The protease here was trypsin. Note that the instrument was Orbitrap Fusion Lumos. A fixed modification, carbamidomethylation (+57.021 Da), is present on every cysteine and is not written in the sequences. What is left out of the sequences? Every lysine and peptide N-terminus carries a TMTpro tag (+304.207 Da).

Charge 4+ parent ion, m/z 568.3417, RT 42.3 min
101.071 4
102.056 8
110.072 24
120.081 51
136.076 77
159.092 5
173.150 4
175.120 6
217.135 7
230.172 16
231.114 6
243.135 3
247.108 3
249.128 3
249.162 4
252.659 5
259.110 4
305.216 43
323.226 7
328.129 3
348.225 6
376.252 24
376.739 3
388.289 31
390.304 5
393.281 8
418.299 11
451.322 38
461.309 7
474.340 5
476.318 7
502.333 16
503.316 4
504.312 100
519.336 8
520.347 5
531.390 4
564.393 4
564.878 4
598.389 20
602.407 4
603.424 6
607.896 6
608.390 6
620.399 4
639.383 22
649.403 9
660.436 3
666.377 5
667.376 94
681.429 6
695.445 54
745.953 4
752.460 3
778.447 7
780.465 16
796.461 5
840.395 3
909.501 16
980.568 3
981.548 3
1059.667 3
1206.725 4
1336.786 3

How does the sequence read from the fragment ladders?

Precursor m/z = 568.3417, charge = 4+, neutral mass = 2269.338 Da.

y-ion series, C-terminus onward, starting at 19.018 (water plus a proton):
y1 451.322: +432.304 = K(+304.21)
y2 598.389: +147.067 = F
y3 695.445: +97.056 = P
Intact peptide (MH+) less the final y ion: 1574.90 = a gap, not read here

The b ions, taken from the N-terminus, build up from a proton (1.007):
b1 376.252: +375.245 = A with the terminal +304.21
b2 504.312: +128.060 = Q
b3 667.376: +163.064 = Y
b4 780.465: +113.089 = L/I
b5 909.501: +129.036 = E

Given the precursor mass, the b ion at 909.501 and the y ion at 695.445 break bonds that are 666.41 apart: a gap, not read here

Sequence with mass gaps: AQYLE<gap 666.41>PFK. L is written for L/I.

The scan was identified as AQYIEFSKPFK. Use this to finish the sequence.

FSK[TMTpro] accounts for the 666.41 gap (calc. 666.403).
Peptide mass: 2269.329 Da (calculated).

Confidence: 99%
Labelled peaks: 451.322 [y1]; 598.389 [y2]; 695.445 [y3]; 348.225 [y3 2+]; 607.896 [y5 2+]; 681.429 [y6 2+]; 745.953 [y7 2+]; 376.252 [b1]; 504.312 [b2]; 667.376 [b3]; 780.465 [b4]; 909.501 [b5]; 476.318 [a2]; 639.383 [a3]; 243.135 [internal IE]; 502.333 [internal SK-H2O]; 520.347 [internal SK]; 796.461 [internal EFSK]; 101.071 [immonium Q]; 102.056 [immonium E]; 120.081 [immonium F]; 136.076 [immonium Y]; 305.216 [cleaved tag]